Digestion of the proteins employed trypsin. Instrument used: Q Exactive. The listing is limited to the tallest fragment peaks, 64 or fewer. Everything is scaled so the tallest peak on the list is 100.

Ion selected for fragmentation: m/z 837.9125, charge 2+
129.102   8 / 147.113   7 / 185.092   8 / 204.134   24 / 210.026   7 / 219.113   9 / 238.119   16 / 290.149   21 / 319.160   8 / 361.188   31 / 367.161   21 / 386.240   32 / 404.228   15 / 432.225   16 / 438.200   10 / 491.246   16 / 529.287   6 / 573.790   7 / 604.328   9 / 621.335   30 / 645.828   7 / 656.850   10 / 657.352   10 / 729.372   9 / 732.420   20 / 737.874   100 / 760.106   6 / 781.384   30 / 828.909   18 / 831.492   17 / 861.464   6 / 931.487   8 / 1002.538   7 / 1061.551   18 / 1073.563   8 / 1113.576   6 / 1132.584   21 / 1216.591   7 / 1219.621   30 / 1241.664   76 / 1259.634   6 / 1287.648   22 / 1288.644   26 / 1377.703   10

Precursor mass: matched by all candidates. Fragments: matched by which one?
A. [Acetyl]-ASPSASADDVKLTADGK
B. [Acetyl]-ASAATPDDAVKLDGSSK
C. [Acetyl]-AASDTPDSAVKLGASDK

[Acetyl]-ASPSASADDVKLTADGK, candidate A.

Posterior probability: 0.99
Matched peaks: y1 +K (147.113); y2 +G (204.134); y3 +D (319.160); y5 +TA (491.246); y6 +L (604.328); y7 +K (732.420); y8 +V (831.492); y10 +DD (1061.551); y11 +A (1132.584); y12 +S (1219.621); y13++ +A (645.828); y15++ +PS (737.874); y16++ +S (781.384); y1-H2O (129.102); b4-H2O (367.161); b5-H2O (438.200); precursor-H2O++ (828.909); int(SP) (185.092)